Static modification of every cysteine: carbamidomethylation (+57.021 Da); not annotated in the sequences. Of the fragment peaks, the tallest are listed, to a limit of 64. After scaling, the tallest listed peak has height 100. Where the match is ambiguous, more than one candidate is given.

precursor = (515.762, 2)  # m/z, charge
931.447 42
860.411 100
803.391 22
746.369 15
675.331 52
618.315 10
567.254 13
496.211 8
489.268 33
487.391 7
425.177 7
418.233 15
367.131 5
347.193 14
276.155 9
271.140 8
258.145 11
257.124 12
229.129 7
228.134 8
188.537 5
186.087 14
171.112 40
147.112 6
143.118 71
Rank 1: VAGGAGEAAAEK (prob. 0.99)
Elemental formula: C42H71N13O17; Calculated mass: 1029.5091 Da; Cleavages seen: 11 of 11; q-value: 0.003; Peptide ends: one end was not made by the enzyme; Stretches of unproven order: none
Fragment assignments: a2 (143.118); y1 (147.112); b2 (171.112); AGG internal (186.087); b3 (228.134); AGGA internal (257.124); y2-H2O (258.145); y2 (276.155); y3 (347.193); y4 (418.233); y5 (489.268); y6 (618.315); y7 (675.331); y8 (746.369); y9 (803.391); y10 (860.411); y11 (931.447)

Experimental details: For digestion, trypsin was used. Acquisition: HCD on Q Exactive HF.